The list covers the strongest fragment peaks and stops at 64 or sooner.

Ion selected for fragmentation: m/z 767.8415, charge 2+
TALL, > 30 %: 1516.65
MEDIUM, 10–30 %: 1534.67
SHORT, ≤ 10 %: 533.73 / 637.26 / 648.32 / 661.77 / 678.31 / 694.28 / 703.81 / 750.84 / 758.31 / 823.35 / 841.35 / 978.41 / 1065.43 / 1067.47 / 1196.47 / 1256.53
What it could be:
1. QPIMSHFGGEGC(+57.02)SK (90%)
Molecular formula: C64H99N19O21S2
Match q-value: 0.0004
Peak identities: p+ = 1534.67 | y10+ = 1065.43 | y8+ = 841.35 | y9+ = 978.41 | y7+ = 694.28 | y11+ = 1196.47 | y13++ = 703.81 | y6+ = 637.26

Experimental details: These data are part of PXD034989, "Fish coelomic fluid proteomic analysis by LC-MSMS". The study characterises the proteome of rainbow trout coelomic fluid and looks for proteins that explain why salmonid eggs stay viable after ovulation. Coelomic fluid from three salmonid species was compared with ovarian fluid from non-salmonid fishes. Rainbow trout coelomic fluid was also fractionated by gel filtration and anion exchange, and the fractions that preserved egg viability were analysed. The proteins underwent trypsin digestion. Acquired on timsTOF Pro.